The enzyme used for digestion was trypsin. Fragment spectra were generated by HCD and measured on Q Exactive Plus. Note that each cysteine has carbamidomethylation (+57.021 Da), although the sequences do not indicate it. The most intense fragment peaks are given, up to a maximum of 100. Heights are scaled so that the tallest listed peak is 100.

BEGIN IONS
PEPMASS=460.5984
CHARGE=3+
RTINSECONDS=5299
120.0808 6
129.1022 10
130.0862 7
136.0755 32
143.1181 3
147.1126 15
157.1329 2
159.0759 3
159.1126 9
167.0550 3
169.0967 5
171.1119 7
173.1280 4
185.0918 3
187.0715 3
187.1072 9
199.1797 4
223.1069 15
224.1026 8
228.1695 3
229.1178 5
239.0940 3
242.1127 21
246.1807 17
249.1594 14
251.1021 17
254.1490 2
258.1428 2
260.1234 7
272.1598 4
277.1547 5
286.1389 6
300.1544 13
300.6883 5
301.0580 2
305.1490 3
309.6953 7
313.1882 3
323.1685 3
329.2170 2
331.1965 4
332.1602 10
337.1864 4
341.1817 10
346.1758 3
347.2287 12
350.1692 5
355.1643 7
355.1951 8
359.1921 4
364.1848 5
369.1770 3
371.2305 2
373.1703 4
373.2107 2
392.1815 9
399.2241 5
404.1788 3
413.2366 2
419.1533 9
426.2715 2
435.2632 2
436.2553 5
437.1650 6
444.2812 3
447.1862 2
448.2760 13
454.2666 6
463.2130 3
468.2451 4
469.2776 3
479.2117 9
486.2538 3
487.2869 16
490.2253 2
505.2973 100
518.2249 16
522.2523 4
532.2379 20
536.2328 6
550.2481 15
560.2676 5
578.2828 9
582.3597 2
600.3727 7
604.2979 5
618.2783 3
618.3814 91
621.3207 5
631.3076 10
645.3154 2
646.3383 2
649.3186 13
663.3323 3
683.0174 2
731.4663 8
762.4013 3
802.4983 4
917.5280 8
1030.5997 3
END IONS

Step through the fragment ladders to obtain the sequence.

Converting the precursor at m/z 460.5984 (3+) to neutral mass gives 1378.773 Da.

y fragments, read from the C-terminus, starting with one water and one proton (19.018):
y1 147.1126: +128.0948 = K
y2 246.1807: +99.0681 = V
y3 347.2287: +101.0480 = T
y4 448.2760: +101.0473 = T
y5 505.2973: +57.0213 = G
y6 618.3814: +113.0841 = L/I
y7 731.4663: +113.0849 = L/I
y8 802.4983: +71.0320 = A
y9 917.5280: +115.0297 = D
Step from the final y ion to the whole peptide (MH+): 462.25 = an unresolved gap

Series: b; read from: N-terminus; start: a proton (1.007):
b2 187.1072: +186.0999 = a gap that could be S + V
b3 350.1692: +163.0620 = Y
b5 578.2828: +228.1136 = a gap that could be D + L/I, or E + V
b6 649.3186: +71.0358 = A
b7 762.4013: +113.0827 = L/I

Between the cleavages of b 350.1692 and y 917.5280, by the precursor mass: 113.09 = L/I

Result: [gap 186.0999]YLDALLGTTVK, incomplete where a mass is shown. Each L may be isoleucine.

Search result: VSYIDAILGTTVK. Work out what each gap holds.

Gap 186.0999 -> VS (186.100)
Calculated mass 1378.771 Da; observed 1378.773 Da.

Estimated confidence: 0.99
Ion assignments: 129.1022 [y1-H2O], 130.0862 [y1-NH3], 136.0755 [imm(Y)], 143.1181 [LG-CO internal], 147.1126 [y1], 159.0759 [GT internal], 159.1126 [a2], 169.0967 [b2-H2O], 171.1119 [LG internal], 187.0715 [DA internal], 187.1072 [b2], 223.1069 [SY-CO internal], 228.1695 [y2-H2O], 229.1178 [ID internal], 242.1127 [GTT-H2O internal], 246.1807 [y2], 249.1594 [YI-CO internal], 251.1021 [SY internal], 254.1490 [LGT-H2O internal], 260.1234 [GTT internal], 272.1598 [LGT internal], 277.1547 [YI internal], 300.1544 [IDA internal], 300.6883 [y6-H2O^2+], 309.6953 [y6^2+], 329.2170 [y3-H2O], 332.1602 [b3-H2O], 346.1758 [SYI-H2O internal], 347.2287 [y3], 350.1692 [b3], 359.1921 [GTTV internal], 364.1848 [SYI internal], 373.2107 [LGTT internal], 392.1815 [YID internal], 413.2366 [IDAI internal], 448.2760 [y4], 479.2117 [SYID internal], 487.2869 [y5-H2O], 505.2973 [y5], 560.2676 [b5-H2O], 578.2828 [b5], 600.3727 [y6-H2O], 618.3814 [y6], 621.3207 [a6], 631.3076 [b6-H2O], 649.3186 [b6], 731.4663 [y7], 762.4013 [b7], 802.4983 [y8], 917.5280 [y9]